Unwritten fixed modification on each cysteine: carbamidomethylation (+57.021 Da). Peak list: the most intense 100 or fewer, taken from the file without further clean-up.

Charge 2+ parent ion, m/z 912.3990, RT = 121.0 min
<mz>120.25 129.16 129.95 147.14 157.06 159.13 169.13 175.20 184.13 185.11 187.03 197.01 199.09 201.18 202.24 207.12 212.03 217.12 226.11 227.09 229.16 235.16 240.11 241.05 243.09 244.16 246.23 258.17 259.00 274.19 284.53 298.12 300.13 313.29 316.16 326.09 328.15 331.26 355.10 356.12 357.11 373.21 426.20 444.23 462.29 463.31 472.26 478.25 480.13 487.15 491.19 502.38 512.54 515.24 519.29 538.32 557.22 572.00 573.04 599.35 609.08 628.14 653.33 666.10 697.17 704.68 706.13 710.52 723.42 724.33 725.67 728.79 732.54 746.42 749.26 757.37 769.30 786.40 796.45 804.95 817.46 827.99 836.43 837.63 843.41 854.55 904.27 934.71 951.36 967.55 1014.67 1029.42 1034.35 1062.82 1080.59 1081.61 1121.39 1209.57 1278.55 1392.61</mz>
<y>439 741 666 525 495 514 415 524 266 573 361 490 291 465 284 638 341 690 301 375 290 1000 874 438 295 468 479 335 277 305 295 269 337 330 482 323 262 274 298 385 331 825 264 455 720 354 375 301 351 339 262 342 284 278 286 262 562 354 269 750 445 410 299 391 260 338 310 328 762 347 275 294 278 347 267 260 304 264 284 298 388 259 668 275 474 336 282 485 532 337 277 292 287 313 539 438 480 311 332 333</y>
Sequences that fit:
1. FSVNS[Phospho]EEDLNFSEVK: 0.95
PTMs: phosphorylation on S5
Explained intensity: 25%
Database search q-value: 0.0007
Protein match: Chromosomal passenger complex protein BIR1 (BIR1, P47134)
Location: 504-518
Organism: Saccharomyces cerevisiae
Interpreted peaks: 235.16 -> b2, 723.42 -> y6, 129.16 -> y1-H2O, 462.29 -> y4, 217.12 -> b2-H2O, 836.43 -> y7, 207.12 -> a2, 1080.59 -> y9, 147.14 -> y1, 316.16 -> b3-H2O, 246.23 -> y2, 1081.61 -> y9 isotope, 724.33 -> y6 isotope, 1392.61 -> y12-H3PO4, 1278.55 -> y11-H3PO4, 1209.57 -> y10, 229.16 -> y2-NH3, 837.63 -> y7 isotope, 786.40 -> y13-H2O++

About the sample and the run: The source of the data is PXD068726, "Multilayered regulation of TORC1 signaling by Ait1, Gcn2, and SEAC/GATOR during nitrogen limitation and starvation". The biological material was derived from Saccharomyces cerevisiae. Proteins were digested with trypsin. For these measurements the instrument was Orbitrap Fusion Lumos. Fragments were measured at unit resolution, so match them within 0.5 m/z.